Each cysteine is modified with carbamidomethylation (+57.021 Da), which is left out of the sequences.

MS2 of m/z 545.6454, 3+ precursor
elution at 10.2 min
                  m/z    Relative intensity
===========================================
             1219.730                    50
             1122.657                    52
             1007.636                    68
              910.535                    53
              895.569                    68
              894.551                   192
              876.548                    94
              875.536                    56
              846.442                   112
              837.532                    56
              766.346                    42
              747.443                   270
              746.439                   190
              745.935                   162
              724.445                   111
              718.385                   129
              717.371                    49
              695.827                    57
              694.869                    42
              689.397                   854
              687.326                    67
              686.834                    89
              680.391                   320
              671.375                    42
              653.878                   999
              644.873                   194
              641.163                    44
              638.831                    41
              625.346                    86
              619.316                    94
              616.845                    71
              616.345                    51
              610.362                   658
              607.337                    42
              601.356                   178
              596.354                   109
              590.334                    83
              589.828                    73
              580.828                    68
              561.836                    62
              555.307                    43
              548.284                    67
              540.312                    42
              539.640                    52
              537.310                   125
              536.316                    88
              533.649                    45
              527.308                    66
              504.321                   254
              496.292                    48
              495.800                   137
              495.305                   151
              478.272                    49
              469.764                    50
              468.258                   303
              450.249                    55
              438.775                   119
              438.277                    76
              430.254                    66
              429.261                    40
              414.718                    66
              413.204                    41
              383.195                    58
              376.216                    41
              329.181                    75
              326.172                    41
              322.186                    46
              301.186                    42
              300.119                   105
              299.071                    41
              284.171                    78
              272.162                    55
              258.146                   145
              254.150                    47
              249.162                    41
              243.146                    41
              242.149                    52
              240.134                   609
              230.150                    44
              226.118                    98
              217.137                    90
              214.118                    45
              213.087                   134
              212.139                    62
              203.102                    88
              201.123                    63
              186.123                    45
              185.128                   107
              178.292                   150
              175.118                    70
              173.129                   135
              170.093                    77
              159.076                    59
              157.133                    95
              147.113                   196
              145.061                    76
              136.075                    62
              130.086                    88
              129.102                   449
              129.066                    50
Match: GSLASPDLGLKKPSHK
Match confidence: 99%
PTMs: none
Calculated monoisotopic mass: 1633.9152 Da
Error: -0.5 ppm
Bond coverage: 13 of 15
Protein match: Tudor domain-containing protein 6 (Tdrd6, P61407)
Stretches of unproven order: G1-S2, P13-S14
Matched peaks:
129.102	y1-H2O+
130.086	y1-NH3+
145.061	b2+
147.113	y1+
157.133	int(LA-CO)
159.076	int(AS)
173.129	int(SL-CO)
185.128	int(LA)
201.123	int(SL)
213.087	int(PD)
226.118	y4-NH3++
230.150	a3+
240.134	b3-H2O+
254.150	int(SLA-H2O)
258.146	b3+
272.162	int(SLA)
284.171	y2+
300.119	int(SPD)
301.186	a4+
326.172	int(PDL)
329.181	b4+
383.195	int(PDLG)
413.204	int(SPDL)
438.775	y8-H2O++
450.249	y4-H2O+
468.258	y4+
504.321	y9++
539.640	p-H2O+++
561.836	y10++
596.354	y5+
601.356	y11-H2O++
610.362	y11++
644.873	y12-H2O++
653.878	y12++
680.391	y13-H2O++
689.397	y13++
724.445	y6+
745.935	y14++
746.439	y14++ M+1
837.532	y7+
876.548	y8-H2O+
894.551	y8+
1007.636	y9+
1122.657	y10+
1219.730	y11+

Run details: The sample was prepared from Mus musculus. Adult mouse testis lysate in nondenaturing buffer; IP with anti-SMG6, anti-SMG7 or rabbit IgG on Dynabeads Protein G; washed; nanoLC (C18, 30 min gradient) Orbitrap MS with HCD data-dependent acquisition. The sample: material: chromatoid body from testis; genotype: control (Smg6 floxed, Ngn3-Cre negative); extract: DDX4 immunoprecipitation (chromatoid body isolation). Digest: trypsin. Run on LTQ Orbitrap Elite, fragmented with HCD.